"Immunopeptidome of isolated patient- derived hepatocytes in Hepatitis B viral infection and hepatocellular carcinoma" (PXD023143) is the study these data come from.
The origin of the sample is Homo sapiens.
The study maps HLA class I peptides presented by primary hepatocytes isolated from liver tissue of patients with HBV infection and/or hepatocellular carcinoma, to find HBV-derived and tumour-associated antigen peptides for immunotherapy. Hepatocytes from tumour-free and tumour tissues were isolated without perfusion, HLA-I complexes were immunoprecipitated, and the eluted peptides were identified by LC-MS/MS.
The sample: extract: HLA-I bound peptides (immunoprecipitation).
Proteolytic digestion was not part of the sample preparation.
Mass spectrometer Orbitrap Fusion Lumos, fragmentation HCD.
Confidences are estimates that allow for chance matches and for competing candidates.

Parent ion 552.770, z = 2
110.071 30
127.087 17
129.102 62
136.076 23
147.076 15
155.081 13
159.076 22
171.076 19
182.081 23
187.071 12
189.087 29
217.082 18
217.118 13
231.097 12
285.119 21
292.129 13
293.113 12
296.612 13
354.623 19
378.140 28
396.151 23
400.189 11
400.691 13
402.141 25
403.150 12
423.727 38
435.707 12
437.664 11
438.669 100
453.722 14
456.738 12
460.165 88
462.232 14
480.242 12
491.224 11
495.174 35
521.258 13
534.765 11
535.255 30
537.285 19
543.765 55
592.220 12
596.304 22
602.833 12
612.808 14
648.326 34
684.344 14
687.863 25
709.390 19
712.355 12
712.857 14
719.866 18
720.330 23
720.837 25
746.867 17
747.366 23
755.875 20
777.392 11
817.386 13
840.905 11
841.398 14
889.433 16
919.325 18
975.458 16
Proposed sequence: EEHLKSAQY
Estimated probability: 99%
Modified residues: none; Calculated monoisotopic mass: 1103.5247 Da; Share of listed intensity explained: 25%; Protein's organism: Homo sapiens; Neutral mass: 1103.525 Da
Assignments:
110.071 30 immonium H
127.087 17 ?
129.102 62 ?
136.076 23 immonium Y
147.076 15 ?
155.081 13 ?
159.076 22 ?
171.076 19 ?
182.081 23 y1
187.071 12 ?
189.087 29 ?
217.082 18 ?
217.118 13 ?
231.097 12 a2
285.119 21 ?
292.129 13 y2-H2O
293.113 12 y2-NH3
296.612 13 ?
354.623 19 ?
378.140 28 b3-H2O
396.151 23 b3
400.189 11 ?
400.691 13 ?
402.141 25 ?
403.150 12 ?
423.727 38 y7²⁺
435.707 12 ?
437.664 11 ?
438.669 100 ?
453.722 14 b8-NH3²⁺
456.738 12 ?
460.165 88 ?
462.232 14 b8²⁺
480.242 12 ?
491.224 11 b4-H2O
495.174 35 ?
521.258 13 ?
534.765 11 ?
535.255 30 ?
537.285 19 ?
543.765 55 p-H2O²⁺
592.220 12 ?
596.304 22 y5
602.833 12 ?
612.808 14 ?
648.326 34 ?
684.344 14 ?
687.863 25 ?
709.390 19 y6
712.355 12 ?
712.857 14 ?
719.866 18 ?
720.330 23 ?
720.837 25 ?
746.867 17 ?
747.366 23 ?
755.875 20 ?
777.392 11 b7-H2O
817.386 13 ?
840.905 11 ?
841.398 14 ?
889.433 16 ?
919.325 18 ?
975.458 16 ?